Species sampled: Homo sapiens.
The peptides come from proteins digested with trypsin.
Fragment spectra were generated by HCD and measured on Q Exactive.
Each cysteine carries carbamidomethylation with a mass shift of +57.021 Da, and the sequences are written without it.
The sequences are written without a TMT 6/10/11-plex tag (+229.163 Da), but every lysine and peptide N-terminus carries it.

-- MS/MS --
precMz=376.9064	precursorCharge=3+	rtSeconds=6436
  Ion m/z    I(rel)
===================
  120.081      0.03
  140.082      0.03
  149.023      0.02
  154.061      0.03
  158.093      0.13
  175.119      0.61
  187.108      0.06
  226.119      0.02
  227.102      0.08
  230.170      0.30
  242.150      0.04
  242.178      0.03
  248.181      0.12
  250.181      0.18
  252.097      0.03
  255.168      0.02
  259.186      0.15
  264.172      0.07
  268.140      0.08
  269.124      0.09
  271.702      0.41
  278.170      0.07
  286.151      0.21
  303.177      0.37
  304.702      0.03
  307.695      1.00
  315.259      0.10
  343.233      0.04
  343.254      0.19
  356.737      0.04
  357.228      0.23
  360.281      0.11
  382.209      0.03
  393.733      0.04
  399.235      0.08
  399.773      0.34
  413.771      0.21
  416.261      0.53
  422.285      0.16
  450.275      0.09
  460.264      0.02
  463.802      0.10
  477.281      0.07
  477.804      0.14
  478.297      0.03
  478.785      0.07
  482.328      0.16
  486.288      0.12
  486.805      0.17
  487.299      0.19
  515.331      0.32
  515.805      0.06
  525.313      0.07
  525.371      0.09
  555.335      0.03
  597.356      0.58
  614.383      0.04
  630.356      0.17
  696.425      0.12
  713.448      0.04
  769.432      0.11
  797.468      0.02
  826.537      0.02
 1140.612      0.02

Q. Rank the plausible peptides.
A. LRDVLQR
Match confidence: firm

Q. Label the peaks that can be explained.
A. b(3) 2+ 307.695 | y(1) 175.119 | b(3)-NH3 597.356 | y(3) 416.261 | y(2) 303.177 | y(4) 515.331 | intact tag 230.170 | b(4) 2+ 357.228 | b(5) 2+ 413.771 | y(2)-NH3 286.151 | b(1) 343.254 | b(2) 2+ 250.181 | y(5) 630.356 | b(2)-NH3 482.328 | b(6) 2+ 477.804 | y(1)-NH3 158.093 | b(4)-NH3 696.425 | y(6)-NH3 769.432 | a(1) 315.259 | y(3)-NH3 399.235 | b(4) 713.448 | int(LQ) 242.150 | y(6) 2+ 393.733 | b(3) 614.383 | b(5) 826.537

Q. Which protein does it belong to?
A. Zinc finger CCCH-type antiviral protein 1-like (ZC3HAV1L, Q96H79), residues 37 to 43.

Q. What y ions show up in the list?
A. y1, y2, y3, y4, y5 and y6.